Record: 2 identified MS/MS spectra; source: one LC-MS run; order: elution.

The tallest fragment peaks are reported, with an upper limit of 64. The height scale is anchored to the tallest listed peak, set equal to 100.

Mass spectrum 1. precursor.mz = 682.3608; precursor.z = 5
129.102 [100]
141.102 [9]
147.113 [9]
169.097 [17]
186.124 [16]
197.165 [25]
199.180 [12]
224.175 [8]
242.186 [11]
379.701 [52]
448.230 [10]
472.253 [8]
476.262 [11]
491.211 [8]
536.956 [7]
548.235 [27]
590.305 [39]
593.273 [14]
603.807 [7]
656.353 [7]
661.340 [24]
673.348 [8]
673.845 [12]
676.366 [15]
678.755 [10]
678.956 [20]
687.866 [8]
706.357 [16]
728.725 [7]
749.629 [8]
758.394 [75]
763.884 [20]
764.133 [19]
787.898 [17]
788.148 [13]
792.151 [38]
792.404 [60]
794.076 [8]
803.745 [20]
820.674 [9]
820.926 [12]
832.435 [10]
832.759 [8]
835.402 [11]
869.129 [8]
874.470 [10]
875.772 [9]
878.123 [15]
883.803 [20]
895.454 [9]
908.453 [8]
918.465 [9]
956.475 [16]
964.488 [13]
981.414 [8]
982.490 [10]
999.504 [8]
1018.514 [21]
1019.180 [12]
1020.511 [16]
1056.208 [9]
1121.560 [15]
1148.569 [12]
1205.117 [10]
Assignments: {"476.262": "y4", "590.305": "y5", "661.340": "y6", "758.394": "y7", "379.701": "y7++", "895.454": "y8", "448.230": "y8++", "982.490": "y9", "676.366": "y12++", "536.956": "y14+++", "832.435": "y21+++", "918.465": "y23+++", "956.475": "y24+++", "242.186": "b2", "964.488": "b16++", "728.725": "b18+++", "883.803": "b22+++", "603.807": "y11-NH3++", "224.175": "b2-H2O", "678.755": "precursor-NH3^5", "678.956": "precursor-NH3^5 iso1"}
Peptide: KILGKNEETLREEEEEKKQLSHPANFGPR as its M+1 isotope
Probability correct: 90%
Not ruled out: none found
From protein: Small ribosomal subunit protein mS25 (MRPS25, P82663) | Taxon: Homo sapiens | Precursor neutral mass: 3406.768 Da (M+1 peak)

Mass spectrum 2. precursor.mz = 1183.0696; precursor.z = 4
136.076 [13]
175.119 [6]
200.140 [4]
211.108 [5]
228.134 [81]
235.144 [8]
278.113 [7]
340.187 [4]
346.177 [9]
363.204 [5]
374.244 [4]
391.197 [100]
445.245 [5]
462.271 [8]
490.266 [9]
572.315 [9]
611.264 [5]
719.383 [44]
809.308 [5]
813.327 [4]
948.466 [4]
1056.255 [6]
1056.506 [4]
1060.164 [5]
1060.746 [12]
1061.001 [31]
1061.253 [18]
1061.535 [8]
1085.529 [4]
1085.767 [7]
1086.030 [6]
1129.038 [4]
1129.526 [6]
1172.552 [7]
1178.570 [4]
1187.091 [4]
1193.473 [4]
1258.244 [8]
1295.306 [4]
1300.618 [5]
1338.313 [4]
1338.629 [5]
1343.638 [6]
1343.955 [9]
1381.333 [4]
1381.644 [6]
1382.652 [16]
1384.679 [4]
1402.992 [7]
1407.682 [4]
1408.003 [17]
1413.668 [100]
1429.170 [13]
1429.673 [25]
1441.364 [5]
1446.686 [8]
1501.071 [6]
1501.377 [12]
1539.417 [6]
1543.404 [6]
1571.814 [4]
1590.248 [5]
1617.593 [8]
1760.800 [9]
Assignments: {"175.119": "y1", "572.315": "y5", "719.383": "y6", "948.466": "y8", "1061.535": "y9", "1429.170": "y24++", "1300.618": "y32+++", "1343.638": "y33+++", "1381.333": "y34+++", "1413.668": "y35+++", "1446.686": "y36+++", "228.134": "b2", "391.197": "b3", "490.266": "b4", "1056.506": "b26+++", "211.108": "b2-NH3", "1429.673": "b24-NH3++", "200.140": "a2", "363.204": "a3", "462.271": "a4", "1178.570": "precursor-NH3++++", "278.113": "internal-NY", "340.187": "internal-PLE", "136.076": "imm. Y"}
Peptide: LNYVPLEKQEEERQDGGQNESFKRYEEELEINDFPQTAR as its M+1 isotope
Probability correct: 90%
Not ruled out: none found
From protein: Probable ATP-dependent RNA helicase DDX46 (DDX46, Q7L014) | Taxon: Homo sapiens | Precursor neutral mass: 4728.249 Da (M+1 peak)

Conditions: The biological source of the sample is Homo sapiens. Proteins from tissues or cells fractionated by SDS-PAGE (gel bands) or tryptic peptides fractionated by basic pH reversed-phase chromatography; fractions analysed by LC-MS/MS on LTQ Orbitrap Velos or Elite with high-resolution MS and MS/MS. Sample conditions: clinical group: histologically normal; time: fetal; material: ovary; extract: basic reversed-phase peptide fractionation; method: basic reversed-phase fractionation, LTQ Orbitrap Elite; fraction: 03. The proteins had been digested by trypsin. Dissociation method: HCD.